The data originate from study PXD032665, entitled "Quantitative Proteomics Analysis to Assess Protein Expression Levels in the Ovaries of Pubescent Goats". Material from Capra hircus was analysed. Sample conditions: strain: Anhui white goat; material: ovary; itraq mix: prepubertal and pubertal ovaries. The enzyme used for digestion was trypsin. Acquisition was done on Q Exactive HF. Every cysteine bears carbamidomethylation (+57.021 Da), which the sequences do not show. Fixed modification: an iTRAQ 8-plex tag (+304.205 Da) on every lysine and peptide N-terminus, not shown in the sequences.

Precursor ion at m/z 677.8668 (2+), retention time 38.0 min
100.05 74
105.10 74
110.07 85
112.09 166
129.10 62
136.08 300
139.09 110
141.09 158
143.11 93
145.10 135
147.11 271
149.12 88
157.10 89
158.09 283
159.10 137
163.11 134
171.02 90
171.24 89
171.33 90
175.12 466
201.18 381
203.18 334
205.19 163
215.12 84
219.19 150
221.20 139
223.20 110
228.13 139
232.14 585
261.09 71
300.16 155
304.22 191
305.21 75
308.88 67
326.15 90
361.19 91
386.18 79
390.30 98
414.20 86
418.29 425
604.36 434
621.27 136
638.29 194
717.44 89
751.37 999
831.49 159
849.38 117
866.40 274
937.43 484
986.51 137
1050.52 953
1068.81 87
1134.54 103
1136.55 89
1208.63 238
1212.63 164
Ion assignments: y6 751.37, y2 232.14, y8 937.43, y1 175.12, b3 604.36, b1 418.29, immonium Y 136.08, y1-17 158.09, y7 866.40, y5 638.29, immonium R-17 112.09, b5 831.49, internal ADI 300.16, internal IN 228.13, y7-17 849.38, a1 390.30, b4 717.44, internal ADIN 414.20, y2-17 215.12, cleaved tag 305.21
Interpretation: LADINYEGR
Est. probability: 99%
Modifications: only the fixed ones | Calculated mass: 1353.7195 Da | Precursor error: -0.4 ppm | Intensity explained: 50% | Bond coverage: 7 of 8 | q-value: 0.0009 | Stretches of unproven order: Y6-E7